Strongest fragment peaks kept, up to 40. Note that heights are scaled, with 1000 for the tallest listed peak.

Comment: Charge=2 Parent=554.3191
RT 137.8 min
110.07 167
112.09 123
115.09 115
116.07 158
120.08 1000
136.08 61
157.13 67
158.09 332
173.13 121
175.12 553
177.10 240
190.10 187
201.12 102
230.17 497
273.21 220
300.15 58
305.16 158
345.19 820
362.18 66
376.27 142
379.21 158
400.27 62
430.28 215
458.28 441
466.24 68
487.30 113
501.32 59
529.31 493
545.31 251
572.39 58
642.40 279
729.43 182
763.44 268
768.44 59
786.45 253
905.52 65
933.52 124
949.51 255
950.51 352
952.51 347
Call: (+229.16)-GLSIEGFR
Chance of being right: 95%
Chemical formula: C47[13C]4H83N12[15N]O14
Calculated monoisotopic mass: 1106.6287 Da
Precursor error: -4.6 ppm
Explained intensity: 44%
Bond coverage: 5 of 7
Precursor neutral mass: 1106.624 Da
Order not fixed by the main ion series: G1-L2, I4-E5
Fragment annotation: immonium R-NH3 (112.09), immonium F (120.08), y1-NH3 (158.09), y1 (175.12), whole tag (230.17), IEG internal (300.15), y2-NH3 (305.16), y3-NH3 (362.18), y3 (379.21), b2 (400.27), b3 (487.30), prec-H2O²⁺ (545.31), b5 (729.43), b6-H2O (768.44), b6 (786.45), a7 (905.52), b7 (933.52)

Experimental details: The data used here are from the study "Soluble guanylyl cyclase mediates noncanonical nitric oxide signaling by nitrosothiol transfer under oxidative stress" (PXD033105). Species listed for the study: Mus musculus and Rattus norvegicus. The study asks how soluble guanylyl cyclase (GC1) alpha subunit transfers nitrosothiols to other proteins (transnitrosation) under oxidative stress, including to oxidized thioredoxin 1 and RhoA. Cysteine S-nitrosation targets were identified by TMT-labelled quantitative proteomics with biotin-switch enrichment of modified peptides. Protein cleavage by trypsin. Acquired on Q Exactive HF.